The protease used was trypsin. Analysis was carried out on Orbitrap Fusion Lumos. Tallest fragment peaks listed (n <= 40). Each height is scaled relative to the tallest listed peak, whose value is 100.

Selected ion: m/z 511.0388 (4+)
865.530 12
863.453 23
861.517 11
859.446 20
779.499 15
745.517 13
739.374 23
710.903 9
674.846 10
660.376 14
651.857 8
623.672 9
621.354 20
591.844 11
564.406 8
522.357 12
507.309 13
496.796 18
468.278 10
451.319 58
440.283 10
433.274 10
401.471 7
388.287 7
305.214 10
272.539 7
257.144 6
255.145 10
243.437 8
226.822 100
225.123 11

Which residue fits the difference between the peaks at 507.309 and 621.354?
Peak-to-peak difference 114.045; matches asparagine (N), residue mass 114.043.

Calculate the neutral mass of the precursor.
The calculation (m/z − 1.00728) × 4 returns 2040.126 Da.

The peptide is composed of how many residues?
Peptide length = 12 residues.

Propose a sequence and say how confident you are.
[TMTpro]-TTNTHFRGEELK[TMTpro] (0.99)

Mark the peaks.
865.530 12 unassigned
863.453 23 unassigned
861.517 11 unassigned
859.446 20 unassigned
779.499 15 unassigned
745.517 13 unassigned
739.374 23 b(10)²⁺
710.903 9 y(9)²⁺
674.846 10 b(9)²⁺
660.376 14 y(8)²⁺
651.857 8 y(8)-NH3²⁺
623.672 9 unassigned
621.354 20 b(3)
591.844 11 y(7)²⁺
564.406 8 y(2)
522.357 12 unassigned
507.309 13 b(2)
496.796 18 unassigned
468.278 10 unassigned
451.319 58 y(1)
440.283 10 unassigned
433.274 10 unassigned
401.471 7 unassigned
388.287 7 unassigned
305.214 10 whole tag
272.539 7 unassigned
257.144 6 unassigned
255.145 10 unassigned
243.437 8 unassigned
226.822 100 unassigned
225.123 11 unassigned